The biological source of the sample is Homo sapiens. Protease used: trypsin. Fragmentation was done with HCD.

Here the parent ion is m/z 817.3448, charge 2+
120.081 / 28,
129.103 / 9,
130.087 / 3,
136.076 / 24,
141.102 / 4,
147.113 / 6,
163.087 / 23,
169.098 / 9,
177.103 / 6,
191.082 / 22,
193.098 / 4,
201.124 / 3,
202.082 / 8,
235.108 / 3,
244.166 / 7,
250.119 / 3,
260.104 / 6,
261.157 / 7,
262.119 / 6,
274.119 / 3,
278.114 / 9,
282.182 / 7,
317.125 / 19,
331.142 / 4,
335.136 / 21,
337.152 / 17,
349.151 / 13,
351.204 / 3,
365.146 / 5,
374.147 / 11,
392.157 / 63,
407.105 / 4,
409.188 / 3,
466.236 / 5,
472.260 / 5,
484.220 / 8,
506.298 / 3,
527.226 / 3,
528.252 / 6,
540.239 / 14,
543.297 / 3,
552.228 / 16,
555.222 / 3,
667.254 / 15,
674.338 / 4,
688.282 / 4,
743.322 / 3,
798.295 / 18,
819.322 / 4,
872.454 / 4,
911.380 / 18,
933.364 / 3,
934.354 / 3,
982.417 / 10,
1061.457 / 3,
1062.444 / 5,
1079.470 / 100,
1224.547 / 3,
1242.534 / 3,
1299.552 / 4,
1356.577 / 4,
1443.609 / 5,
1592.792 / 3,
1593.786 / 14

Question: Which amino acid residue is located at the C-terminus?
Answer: Lysine, K.

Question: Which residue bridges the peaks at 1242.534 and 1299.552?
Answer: The residue matching the gap of 57.018 is glycine (G), residue mass 57.021.

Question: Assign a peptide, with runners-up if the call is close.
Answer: [Carbamyl]-FSGGYPALMDC[Carbamidomethyl]MNK
Confidence in the match: 0.99

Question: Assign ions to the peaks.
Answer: imm(F) at 120.081; y1-18 at 129.103; y1-17 at 130.087; imm(Y) at 136.076; int. PA-28 at 141.102; y1 at 147.113; a1 at 163.087; int. PA at 169.098; b1 at 191.082; int. SGG at 202.082; a2 at 250.119; b2-18 at 260.104; y2 at 261.157; b2 at 278.114; int. PAL at 282.182; b3-18 at 317.125; b3 at 335.136; int. SGGY at 365.146; b4-18 at 374.147; b4 at 392.157; int. MDC[Carbamidomethyl] at 407.105; a5 at 527.226; int. PALMD at 528.252; y9(2+) at 540.239; y4 at 552.228; b5 at 555.222; y5 at 667.254; int. PALMDC[Carbamidomethyl] at 688.282; y6 at 798.295; y7 at 911.380; y8 at 982.417; y9-18 at 1061.457; y9-17 at 1062.444; y9 at 1079.470; y10 at 1242.534; y11 at 1299.552; y12 at 1356.577; y13 at 1443.609

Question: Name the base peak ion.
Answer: m/z 1079.470 represents y9, namely the last 9 residues (PALMDCMNK), charge 1+.

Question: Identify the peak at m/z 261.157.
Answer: The signal at m/z 261.157 is annotated y2: the last 2 residues (NK), charge 1+.

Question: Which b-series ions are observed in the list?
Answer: b1, b2, b3, b4 and b5.